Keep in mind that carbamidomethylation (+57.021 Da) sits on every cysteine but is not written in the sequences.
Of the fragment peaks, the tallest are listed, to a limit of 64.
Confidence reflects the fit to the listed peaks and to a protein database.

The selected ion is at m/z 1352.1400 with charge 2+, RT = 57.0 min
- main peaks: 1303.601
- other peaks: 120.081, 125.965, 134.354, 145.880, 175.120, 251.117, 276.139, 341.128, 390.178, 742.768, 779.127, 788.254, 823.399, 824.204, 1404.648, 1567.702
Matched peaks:
* 175.120 = y1 +R
* 1303.601 = y11
* 1404.648 = y12 +T
* 1567.702 = y13 +Y
* 276.139 = b3 +AGF
* 390.178 = int GGQF
* 120.081 = immonium F
Matches:
* AGFVGGQFWSVYTPCDTQNKDAVR: 60%
* anything else: 40%

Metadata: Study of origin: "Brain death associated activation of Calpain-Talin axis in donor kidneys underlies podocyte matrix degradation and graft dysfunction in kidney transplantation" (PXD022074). The biological source of the sample is Homo sapiens. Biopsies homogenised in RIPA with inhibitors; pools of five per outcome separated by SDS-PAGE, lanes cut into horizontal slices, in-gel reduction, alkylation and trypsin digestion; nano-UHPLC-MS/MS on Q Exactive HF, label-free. The sample: run type: fraction series; material: kidney cortex biopsy, pooled; fraction: gel slice 13. The sample was digested using trypsin. Measured on Q Exactive HF.